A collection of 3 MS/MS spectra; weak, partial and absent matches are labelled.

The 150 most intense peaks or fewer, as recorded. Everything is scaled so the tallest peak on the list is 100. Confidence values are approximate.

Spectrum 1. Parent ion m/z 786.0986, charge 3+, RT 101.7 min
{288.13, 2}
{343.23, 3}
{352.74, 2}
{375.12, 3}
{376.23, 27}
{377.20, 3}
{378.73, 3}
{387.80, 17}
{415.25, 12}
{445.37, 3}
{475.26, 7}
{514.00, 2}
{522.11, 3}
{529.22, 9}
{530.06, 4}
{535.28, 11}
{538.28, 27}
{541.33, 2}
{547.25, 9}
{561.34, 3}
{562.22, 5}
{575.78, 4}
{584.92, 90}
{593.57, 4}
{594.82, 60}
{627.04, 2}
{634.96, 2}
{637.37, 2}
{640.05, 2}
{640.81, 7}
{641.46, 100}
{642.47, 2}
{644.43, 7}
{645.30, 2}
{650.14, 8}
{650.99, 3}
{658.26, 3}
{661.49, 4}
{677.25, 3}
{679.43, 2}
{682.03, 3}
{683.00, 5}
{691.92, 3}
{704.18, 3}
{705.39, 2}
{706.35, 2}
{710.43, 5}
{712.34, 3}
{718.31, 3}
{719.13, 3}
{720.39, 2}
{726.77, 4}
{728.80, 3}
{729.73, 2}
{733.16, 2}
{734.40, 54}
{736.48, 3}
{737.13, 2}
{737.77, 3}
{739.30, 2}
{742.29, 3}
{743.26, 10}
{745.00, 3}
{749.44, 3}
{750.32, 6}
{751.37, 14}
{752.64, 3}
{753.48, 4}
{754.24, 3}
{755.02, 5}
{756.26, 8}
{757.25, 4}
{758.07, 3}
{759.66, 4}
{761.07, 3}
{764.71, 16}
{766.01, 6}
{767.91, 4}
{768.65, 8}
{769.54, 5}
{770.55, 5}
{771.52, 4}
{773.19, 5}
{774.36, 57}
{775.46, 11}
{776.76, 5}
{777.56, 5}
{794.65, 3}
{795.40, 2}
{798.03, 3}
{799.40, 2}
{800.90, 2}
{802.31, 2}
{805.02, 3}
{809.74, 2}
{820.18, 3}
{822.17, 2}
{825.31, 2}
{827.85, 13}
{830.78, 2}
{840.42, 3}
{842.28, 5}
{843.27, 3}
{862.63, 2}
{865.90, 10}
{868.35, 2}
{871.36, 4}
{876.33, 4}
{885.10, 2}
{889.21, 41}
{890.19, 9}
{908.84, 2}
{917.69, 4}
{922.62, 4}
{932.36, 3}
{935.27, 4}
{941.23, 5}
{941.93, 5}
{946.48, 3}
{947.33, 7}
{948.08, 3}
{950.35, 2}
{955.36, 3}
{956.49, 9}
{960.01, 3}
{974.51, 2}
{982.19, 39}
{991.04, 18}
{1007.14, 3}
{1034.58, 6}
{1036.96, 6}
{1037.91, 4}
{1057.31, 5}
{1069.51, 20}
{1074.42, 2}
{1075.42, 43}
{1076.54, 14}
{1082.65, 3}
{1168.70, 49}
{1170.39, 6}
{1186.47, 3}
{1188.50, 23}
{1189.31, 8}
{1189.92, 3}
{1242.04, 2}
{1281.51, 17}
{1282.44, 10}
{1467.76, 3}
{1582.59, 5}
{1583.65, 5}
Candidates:
1) (tmt)-ISVGSD(-h2o)ADLVIWDPDSVK(tmt) [low, 45%]
2) (tmt)-ISVGS(-h2o)DADLVIWDPDSVK(tmt) [very low, 25%]
3) (tmt)-ISVGSDAD(-h2o)LVIWDPDSVK(tmt) [very low, 10%]
4) (tmt)-IS(-h2o)VGSDADLVIWDPDSVK(tmt) [very low, 5%]
Interpreted peaks (first sequence): 641.46 [b11^2]; 584.92 [b10^2]; 594.82 [y8^2]; 774.36 [y5]; 734.40 [b12^2]; 1168.70 [b10]; 1075.42 [y7]; 889.21 [y6]; 982.19 [b17-H2O^2]; 376.23 [y1]; 538.28 [y7^2]; 1188.50 [y8]; 1069.51 [b9]; 991.04 [b17^2]; 387.80 [y5^2]; 1281.51 [b11]; 1076.54 [y7 isotope]; 775.46 [y5 isotope]; 535.28 [b9^2]; 1282.44 [b11 isotope]; 956.49 [b8]; 890.19 [y6 isotope]; 529.22 [b3]; 1189.31 [y8 isotope]; 475.26 [y2]; 562.22 [y3]; 530.06 [b3 isotope]; 343.23 [b1]; 377.20 [y1 isotope]; 1467.76 [b12]; 677.25 [y4]

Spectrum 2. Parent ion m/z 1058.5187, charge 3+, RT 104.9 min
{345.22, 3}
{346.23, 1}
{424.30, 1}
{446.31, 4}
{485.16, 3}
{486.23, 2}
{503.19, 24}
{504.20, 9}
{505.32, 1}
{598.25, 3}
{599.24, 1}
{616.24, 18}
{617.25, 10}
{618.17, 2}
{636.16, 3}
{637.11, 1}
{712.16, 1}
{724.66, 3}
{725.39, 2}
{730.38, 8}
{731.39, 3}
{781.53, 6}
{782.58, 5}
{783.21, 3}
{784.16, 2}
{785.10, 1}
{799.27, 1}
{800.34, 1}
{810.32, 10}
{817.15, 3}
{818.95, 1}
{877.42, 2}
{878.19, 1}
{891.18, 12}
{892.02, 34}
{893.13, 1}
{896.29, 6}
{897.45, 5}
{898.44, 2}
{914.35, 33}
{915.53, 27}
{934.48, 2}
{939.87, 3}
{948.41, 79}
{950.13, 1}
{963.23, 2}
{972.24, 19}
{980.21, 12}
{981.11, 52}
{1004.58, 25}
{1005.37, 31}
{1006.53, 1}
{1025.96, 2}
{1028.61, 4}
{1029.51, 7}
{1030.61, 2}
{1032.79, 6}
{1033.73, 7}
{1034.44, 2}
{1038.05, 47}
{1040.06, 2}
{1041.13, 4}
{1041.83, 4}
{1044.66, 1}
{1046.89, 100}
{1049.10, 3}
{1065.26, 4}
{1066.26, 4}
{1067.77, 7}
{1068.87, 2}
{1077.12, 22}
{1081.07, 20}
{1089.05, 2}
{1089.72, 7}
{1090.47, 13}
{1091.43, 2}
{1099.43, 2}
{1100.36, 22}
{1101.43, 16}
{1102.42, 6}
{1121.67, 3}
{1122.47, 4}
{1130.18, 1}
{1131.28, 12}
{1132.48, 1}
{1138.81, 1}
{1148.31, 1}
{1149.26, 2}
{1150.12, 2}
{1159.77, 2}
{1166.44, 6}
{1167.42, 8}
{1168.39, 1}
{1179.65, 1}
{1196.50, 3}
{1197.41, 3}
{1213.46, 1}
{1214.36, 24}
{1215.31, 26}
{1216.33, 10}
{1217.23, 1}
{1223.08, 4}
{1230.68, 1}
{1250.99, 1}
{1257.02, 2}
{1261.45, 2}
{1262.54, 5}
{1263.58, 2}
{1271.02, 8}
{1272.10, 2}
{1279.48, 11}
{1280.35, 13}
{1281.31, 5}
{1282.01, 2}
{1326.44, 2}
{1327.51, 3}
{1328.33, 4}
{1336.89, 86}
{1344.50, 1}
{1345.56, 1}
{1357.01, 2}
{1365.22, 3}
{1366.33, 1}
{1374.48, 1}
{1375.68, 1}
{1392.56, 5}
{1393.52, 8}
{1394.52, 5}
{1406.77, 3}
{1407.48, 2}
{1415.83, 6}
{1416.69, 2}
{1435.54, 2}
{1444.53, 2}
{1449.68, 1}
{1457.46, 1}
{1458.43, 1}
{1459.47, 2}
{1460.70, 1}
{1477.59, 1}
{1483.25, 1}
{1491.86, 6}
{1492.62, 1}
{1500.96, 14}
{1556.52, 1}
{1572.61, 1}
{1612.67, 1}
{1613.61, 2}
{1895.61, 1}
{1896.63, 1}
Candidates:
1) (tmt)-NYEFMWNPHLGYILTC(triox)PSNLGTGLR [high, 90%]
Interpreted peaks: 948.41 [b13^2]; 914.35 [y9 or b5]; 1004.58 [b14^2]; 503.19 [y5]; 1214.36 [b7]; 1100.36 [b6]; 616.24 [y6]; 1101.43 [b6 isotope]; 891.18 [b12^2]; 980.21 [y18^2]; 1279.48 [y12 or b19^2]; 810.32 [b11^2]; 504.20 [y5 isotope]; 730.38 [y7]; 1166.44 [y11]; 1392.56 [y13]; 1065.26 [y10]; 731.39 [y7 isotope]; 345.22 [y3]; 636.16 [b3]; 485.16 [y5-H2O]; 783.21 [b4]; 598.25 [y6-H2O]; 637.11 [b3 isotope]; 599.24 [y6-H2O isotope]

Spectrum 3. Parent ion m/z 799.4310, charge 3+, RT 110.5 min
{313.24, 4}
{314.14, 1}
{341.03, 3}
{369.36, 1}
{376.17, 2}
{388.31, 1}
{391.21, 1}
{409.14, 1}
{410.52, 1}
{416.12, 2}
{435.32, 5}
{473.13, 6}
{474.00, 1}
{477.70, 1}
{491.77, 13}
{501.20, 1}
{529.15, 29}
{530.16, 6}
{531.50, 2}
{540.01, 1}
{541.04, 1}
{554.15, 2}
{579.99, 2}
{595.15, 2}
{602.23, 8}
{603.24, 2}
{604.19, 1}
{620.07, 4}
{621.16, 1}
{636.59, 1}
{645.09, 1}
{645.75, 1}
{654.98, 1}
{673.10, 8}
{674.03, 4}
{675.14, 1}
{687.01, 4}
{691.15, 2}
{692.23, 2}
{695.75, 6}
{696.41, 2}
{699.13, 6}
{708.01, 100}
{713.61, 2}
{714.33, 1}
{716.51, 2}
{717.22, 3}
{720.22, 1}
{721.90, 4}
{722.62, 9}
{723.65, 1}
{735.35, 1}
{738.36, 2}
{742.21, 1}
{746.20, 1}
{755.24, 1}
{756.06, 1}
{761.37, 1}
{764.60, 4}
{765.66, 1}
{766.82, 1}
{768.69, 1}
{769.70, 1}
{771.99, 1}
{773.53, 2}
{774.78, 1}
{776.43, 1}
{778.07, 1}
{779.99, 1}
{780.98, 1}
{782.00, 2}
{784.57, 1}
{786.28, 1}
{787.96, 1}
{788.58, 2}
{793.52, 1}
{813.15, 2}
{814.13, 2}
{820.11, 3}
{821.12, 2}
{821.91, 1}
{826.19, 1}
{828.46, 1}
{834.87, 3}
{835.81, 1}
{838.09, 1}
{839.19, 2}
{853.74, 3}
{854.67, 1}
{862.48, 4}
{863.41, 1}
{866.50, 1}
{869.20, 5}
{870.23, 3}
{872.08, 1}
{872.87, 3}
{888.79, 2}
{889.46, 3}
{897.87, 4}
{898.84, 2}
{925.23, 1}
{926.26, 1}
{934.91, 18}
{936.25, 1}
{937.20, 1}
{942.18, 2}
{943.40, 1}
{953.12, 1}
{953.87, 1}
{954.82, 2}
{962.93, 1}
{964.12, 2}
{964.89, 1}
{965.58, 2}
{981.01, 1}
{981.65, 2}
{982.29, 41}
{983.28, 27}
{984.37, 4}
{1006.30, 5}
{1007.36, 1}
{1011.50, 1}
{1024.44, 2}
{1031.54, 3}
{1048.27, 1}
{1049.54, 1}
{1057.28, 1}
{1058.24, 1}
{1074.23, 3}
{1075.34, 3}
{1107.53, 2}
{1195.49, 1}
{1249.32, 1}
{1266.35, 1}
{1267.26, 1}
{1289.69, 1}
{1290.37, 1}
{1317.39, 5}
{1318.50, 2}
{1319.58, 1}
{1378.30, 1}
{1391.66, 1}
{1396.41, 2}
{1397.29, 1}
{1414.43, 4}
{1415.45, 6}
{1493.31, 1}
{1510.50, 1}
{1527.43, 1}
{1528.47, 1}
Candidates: unidentified

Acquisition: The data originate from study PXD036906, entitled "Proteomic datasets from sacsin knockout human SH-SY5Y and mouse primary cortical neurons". The sample material stems from Mus musculus. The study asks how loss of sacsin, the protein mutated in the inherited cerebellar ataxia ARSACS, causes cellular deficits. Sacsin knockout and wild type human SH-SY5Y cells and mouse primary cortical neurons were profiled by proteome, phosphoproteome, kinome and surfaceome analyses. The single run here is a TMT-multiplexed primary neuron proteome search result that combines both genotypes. The digest was prepared with trypsin. Spectra were acquired by CID fragmentation. The fragment scans are low resolution (about ±0.5 m/z).